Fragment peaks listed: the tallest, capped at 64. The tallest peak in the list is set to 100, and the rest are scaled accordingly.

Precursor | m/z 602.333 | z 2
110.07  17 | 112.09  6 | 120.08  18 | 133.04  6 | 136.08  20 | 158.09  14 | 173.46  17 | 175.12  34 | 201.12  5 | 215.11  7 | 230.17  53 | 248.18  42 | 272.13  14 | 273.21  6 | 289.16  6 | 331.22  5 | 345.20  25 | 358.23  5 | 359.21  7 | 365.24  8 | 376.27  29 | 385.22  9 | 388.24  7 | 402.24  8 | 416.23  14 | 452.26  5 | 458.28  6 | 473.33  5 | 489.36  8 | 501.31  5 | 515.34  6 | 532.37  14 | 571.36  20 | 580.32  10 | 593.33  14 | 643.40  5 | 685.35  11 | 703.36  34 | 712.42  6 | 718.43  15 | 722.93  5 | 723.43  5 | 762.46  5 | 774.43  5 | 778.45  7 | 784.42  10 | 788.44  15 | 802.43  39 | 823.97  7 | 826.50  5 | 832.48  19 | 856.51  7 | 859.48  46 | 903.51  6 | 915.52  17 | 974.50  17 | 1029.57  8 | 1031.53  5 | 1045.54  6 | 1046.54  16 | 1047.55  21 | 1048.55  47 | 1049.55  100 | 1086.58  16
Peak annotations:
175.12 → y1
289.16 → y3
402.24 → y4
501.31 → y5
788.44 → y7
859.48 → y8
345.20 → b1
416.23 → b2
703.36 → b4
802.43 → b5
915.52 → b6
158.09 → y1-NH3
215.11 → y2-NH3
272.13 → y3-NH3
385.22 → y4-NH3
685.35 → b4-H2O
784.42 → b5-H2O
388.24 → a2
774.43 → a5
593.33 → p-H2O++
112.09 → imm(R-NH3)
230.17 → tag ion
Shortlist: {"[TMT6plex]-DAWTVLGGR": "90%"}
Monoisotopic mass: 1202.6611 Da; Matched intensity: 40%; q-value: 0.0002; Protein match: Putative heme-binding protein (CTHT_0047870, G0SAV0); Protein positions: 297-305; Organism: Chaetomium thermophilum; Residues whose order the peaks leave open: W3-T4

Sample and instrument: Source organism: Thermochaetoides thermophila. Experimental condition: strain: CGMCC 3.17990; material: mycelium; medium: CCM medium; time: 3 days growth; temperature: 30, 50 and 55 °C mixed in one TMT set; fraction: 15. Protease for the digest: trypsin. Spectra from Q Exactive Plus, fragmentation method HCD.